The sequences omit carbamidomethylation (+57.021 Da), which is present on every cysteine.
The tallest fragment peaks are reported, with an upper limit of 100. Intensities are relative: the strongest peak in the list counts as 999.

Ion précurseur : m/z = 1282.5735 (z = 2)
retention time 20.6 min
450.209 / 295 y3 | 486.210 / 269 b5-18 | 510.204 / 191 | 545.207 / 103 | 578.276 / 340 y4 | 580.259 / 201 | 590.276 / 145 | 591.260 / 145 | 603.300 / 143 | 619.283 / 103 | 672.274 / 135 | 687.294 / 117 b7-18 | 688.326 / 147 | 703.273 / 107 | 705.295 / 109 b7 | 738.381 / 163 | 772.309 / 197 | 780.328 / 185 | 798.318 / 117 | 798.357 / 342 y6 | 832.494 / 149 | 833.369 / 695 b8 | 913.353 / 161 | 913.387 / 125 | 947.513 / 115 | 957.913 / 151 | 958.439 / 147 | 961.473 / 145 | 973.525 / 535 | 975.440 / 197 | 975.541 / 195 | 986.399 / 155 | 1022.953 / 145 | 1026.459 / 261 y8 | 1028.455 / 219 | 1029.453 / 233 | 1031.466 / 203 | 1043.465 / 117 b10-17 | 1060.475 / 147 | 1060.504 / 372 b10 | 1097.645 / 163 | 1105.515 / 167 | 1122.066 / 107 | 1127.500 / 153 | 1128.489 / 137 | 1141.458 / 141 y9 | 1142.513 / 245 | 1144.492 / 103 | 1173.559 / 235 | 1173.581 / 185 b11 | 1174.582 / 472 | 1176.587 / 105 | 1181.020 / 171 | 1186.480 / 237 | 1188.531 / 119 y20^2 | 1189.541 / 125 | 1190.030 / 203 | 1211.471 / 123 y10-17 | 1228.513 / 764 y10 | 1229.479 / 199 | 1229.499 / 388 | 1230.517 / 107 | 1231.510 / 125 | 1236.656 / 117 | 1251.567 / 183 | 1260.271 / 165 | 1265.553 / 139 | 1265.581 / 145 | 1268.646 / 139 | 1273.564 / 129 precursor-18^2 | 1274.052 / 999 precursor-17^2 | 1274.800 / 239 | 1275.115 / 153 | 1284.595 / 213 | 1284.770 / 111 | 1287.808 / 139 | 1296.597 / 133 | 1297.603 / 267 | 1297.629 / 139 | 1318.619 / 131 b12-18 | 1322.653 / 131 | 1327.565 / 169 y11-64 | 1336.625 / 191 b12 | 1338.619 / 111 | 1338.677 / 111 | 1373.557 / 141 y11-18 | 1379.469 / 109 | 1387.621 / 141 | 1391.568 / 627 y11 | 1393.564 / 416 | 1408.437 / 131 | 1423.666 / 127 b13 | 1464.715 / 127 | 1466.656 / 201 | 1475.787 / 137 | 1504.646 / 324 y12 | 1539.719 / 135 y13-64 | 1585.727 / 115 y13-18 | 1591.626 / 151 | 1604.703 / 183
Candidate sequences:
1. TSSDLNSQQVLYSDNNGYQM(+15.99)QR (confidence 99%)
Molecular formula: C104H162N32O42S
Calculated mass: 2563.1245 Da
Intensity explained: 36%
Measured neutral mass: 2563.132 Da

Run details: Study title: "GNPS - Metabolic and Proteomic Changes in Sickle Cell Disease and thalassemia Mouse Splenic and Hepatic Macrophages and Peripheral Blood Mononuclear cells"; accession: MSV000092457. The sample analysed here came from Mus musculus. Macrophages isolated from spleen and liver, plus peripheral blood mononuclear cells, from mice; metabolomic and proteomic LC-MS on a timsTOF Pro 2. Sample conditions: material: spleen macrophages; health: beta-thalassemia; genotype: Hbbth3/+ (heterozygous beta1/beta2 globin deletion). Peptides were generated by digestion with trypsin. The data come from timsTOF Pro 2.